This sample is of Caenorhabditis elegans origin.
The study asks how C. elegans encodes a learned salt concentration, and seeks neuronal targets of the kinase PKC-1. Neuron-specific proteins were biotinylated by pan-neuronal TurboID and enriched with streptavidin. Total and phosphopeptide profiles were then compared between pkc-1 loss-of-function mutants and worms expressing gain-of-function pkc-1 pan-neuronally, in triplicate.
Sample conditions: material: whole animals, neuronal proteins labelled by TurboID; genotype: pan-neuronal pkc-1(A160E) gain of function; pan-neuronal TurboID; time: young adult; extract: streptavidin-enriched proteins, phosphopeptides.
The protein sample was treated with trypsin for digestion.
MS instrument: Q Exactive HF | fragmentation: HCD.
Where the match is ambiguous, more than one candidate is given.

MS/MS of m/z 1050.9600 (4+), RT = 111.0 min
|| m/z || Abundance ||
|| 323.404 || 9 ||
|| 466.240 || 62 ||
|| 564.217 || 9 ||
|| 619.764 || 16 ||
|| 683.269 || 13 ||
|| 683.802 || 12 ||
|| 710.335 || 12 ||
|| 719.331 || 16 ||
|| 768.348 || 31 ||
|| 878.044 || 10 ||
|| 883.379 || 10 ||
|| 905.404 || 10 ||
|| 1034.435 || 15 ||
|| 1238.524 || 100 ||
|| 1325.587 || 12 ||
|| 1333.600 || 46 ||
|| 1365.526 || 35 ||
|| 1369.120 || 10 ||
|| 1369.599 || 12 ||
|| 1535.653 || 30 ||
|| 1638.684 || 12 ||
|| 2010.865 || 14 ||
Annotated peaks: [(466.240, "b4-H3PO4"), (564.217, "b4"), (619.764, "y10²⁺"), (683.269, "b11²⁺"), (719.331, "b13-H3PO4²⁺"), (768.348, "y6"), (883.379, "y7"), (905.404, "b7"), (1034.435, "b8"), (1238.524, "y10"), (1333.600, "y23²⁺"), (1365.526, "b11"), (1369.120, "y24²⁺"), (1535.653, "b13"), (1638.684, "y14"), (2010.865, "y17")]
Sequence: REPT(+79.97)PPFETDDVAPLSDDKPQFGNQTPEEDETTFDR (90%)
Mods: phosphorylation on T4
Molecular formula: C177H263N46O71P
Precursor mass error: -0.3 ppm
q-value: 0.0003
Protein's organism: Caenorhabditis elegans
Stretches of unproven order: R1-T4, P5-F7, T9-D11, P14-K19, P20-F22, G23-T26, P27-E29, E31-R36